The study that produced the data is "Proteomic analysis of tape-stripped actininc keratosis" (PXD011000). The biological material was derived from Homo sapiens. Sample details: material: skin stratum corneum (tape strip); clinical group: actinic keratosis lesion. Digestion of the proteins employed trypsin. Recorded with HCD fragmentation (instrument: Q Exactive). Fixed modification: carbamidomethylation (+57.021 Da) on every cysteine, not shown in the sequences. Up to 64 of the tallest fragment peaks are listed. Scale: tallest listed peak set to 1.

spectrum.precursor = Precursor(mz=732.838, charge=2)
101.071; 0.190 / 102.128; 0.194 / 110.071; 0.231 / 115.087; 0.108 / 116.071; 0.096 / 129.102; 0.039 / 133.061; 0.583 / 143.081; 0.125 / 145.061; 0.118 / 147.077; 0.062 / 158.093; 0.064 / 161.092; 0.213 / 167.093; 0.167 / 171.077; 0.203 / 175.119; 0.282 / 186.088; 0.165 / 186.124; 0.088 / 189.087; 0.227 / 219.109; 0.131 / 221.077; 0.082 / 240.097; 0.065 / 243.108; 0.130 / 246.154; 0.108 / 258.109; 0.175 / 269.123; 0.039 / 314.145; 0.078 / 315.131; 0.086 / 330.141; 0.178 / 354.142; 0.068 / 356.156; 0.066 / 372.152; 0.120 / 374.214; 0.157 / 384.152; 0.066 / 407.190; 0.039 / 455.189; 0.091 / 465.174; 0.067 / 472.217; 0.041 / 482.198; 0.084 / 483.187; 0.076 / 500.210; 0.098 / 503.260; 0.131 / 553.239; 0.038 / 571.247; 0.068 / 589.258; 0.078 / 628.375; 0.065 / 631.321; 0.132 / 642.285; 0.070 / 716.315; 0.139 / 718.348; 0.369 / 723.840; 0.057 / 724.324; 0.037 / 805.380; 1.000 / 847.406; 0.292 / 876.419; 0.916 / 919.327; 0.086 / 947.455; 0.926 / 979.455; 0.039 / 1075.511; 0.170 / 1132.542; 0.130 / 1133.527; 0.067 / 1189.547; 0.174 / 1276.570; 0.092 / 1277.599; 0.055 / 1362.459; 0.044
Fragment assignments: 175.119 (y1 +R); 246.154 (y2 +A); 374.214 (y3 +Q); 503.260 (y4 +E); 631.321 (y5 +Q); 718.348 (y6 +S); 805.380 (y7 +S); 876.419 (y8 +A); 947.455 (y9 +A); 1075.511 (y10 +Q); 1132.542 (y11 +G); 1189.547 (y12 +G); 189.087 (b2 +TS); 589.258 (b7); 158.093 (y1-NH3); 171.077 (b2-H2O); 258.109 (b3-H2O); 315.131 (b4-H2O); 372.152 (b5-H2O); 500.210 (b6-H2O); 571.247 (b7-H2O); 642.285 (b8-H2O); 161.092 (a2); 723.840 (prec-H2O++); 724.324 (prec-NH3++); 115.087 (internal-AA-CO); 143.081 (internal-AA); 145.061 (internal-SG); 186.088 (internal-GQ); 243.108 (internal-GGQ); 314.145 (internal-GGQA); 330.141 (internal-SGGQ); 101.071 (Imm-Q)
Interpretation: TSSGGQAASSQEQAR [0.99]
Modified residues: none | Molecular formula: C55H93N21O26 | Calculated monoisotopic mass: 1463.6601 Da | Intensity explained: 68% | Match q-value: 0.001 | From protein: Filaggrin (FLG, P20930) | Residues: 1660-1674 | Protein's organism: Homo sapiens | Residues the ladder does not order: T1-S2